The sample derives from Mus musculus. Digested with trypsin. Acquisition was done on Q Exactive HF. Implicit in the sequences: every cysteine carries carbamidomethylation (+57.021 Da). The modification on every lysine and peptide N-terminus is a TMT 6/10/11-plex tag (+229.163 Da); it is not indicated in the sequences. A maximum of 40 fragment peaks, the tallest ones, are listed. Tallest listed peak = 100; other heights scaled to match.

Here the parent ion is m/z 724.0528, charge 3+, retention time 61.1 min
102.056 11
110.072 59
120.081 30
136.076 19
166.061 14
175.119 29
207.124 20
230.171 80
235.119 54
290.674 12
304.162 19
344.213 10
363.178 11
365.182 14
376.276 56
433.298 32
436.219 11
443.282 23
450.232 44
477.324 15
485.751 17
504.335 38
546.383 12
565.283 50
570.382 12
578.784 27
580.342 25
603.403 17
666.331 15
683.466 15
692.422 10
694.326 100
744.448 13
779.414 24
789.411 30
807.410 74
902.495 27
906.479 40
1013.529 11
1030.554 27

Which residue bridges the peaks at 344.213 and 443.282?
The residue matching the gap of 99.069 is valine (V), residue mass 99.068.

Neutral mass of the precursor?
M = (m/z − 1.00728) × 3 = 2169.137 Da.

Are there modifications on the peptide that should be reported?
No, none.

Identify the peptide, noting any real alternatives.
1. NVHFGDAADYTFVAGK | 99%

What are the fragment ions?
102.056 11 ?
110.072 59 imm H
120.081 30 imm F
136.076 19 imm Y
166.061 14 ?
175.119 29 ?
207.124 20 ?
230.171 80 cleaved tag
235.119 54 ?
290.674 12 b3 2+
304.162 19 ?
344.213 10 b1
363.178 11 ?
365.182 14 ?
376.276 56 y1
433.298 32 y2
436.219 11 ?
443.282 23 b2
450.232 44 b6 2+
477.324 15 ?
485.751 17 b7 2+
504.335 38 y3
546.383 12 ?
565.283 50 ?
570.382 12 ?
578.784 27 b9 2+
580.342 25 b3
603.403 17 y4
666.331 15 ?
683.466 15 ?
692.422 10 ?
694.326 100 ?
744.448 13 ?
779.414 24 ?
789.411 30 ?
807.410 74 ?
902.495 27 ?
906.479 40 ?
1013.529 11 ?
1030.554 27 ?

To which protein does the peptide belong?
Titin (Ttn, A2ASS6), residues 3035 to 3050.

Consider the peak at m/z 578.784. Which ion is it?
The signal at m/z 578.784 is annotated b9 2+: the first 9 residues (NVHFGDAAD), charge 2+.

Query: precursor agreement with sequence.
The mass error is +4.8 ppm, as the calculated m/z is 724.0493.

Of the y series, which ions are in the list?
y1, y2, y3 and y4.